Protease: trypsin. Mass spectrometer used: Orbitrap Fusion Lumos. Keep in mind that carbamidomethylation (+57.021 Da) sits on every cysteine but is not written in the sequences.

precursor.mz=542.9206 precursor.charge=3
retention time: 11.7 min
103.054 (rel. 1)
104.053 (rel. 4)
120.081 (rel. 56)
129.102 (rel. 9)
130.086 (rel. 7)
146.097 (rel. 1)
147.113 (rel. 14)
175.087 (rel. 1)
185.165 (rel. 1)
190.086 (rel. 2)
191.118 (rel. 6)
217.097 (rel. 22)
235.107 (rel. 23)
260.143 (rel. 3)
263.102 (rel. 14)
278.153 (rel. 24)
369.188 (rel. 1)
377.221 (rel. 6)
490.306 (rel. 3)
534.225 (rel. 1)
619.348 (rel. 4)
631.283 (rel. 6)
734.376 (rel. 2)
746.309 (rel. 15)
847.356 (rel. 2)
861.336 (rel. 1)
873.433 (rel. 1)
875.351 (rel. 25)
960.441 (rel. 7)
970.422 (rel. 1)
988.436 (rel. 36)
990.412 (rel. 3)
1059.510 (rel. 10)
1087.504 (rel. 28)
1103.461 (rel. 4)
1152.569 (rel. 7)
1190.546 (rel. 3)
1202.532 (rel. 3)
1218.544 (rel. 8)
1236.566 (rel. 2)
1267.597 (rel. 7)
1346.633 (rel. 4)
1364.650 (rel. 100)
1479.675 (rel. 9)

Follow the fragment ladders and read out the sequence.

Precursor at m/z 542.9206 and 3+, hence neutral mass 1625.740 Da.

y series read C-terminus first; origin at water plus a proton (19.018):
y1 147.113: +128.095 = K
y2 278.153: +131.040 = M
y3 377.221: +99.068 = V
y4 490.306: +113.085 = L/I
y5 619.348: +129.042 = E
y6 734.376: +115.028 = D
y? 1152.569: +418.193 = residues left unassigned
y? 1267.597: +115.028 = D
y? 1364.650: +97.053 = P
y? 1479.675: +115.025 = D
Subtract the last y ion from the whole peptide (MH+): 147.07 = F

b series, N-terminal end first, starting from the mass of a proton (1.007):
b2 263.102: +262.095 = a gap that fits D + F, or M + M (order open)
b? 631.283: +368.181 = residues left unassigned

b 631.283 plus y 1152.569 differs from the neutral mass plus two protons by 156.10 = R
b 631.283 plus y 734.376 differs from the neutral mass plus two protons by 262.10 = a gap that fits D + F, or M + M (order open)

So far the sequence reads FDPDR[262.10 Da]DELVMK, with masses in place of the unread parts. Mass does not tell L from I, so L stands for either.

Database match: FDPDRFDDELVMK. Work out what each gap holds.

The gap of 262.10 is FD, calculated 262.095.
Peptide mass: 1625.740 Da (calculated).

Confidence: firm, 99%
Explained peaks: imm. M (104.053); imm. F (120.081); y1-18 (129.102); y1-17 (130.086); y1 (147.113); a2 (235.107); y2-18 (260.143); b2 (263.102); y2 (278.153); int. PDR (369.188); y3 (377.221); y4 (490.306); y5 (619.348); b5 (631.283); y6 (734.376); int. PDRFDD (746.309); y9 (1152.569); y10 (1267.597); y11-18 (1346.633); y11 (1364.650); y12 (1479.675)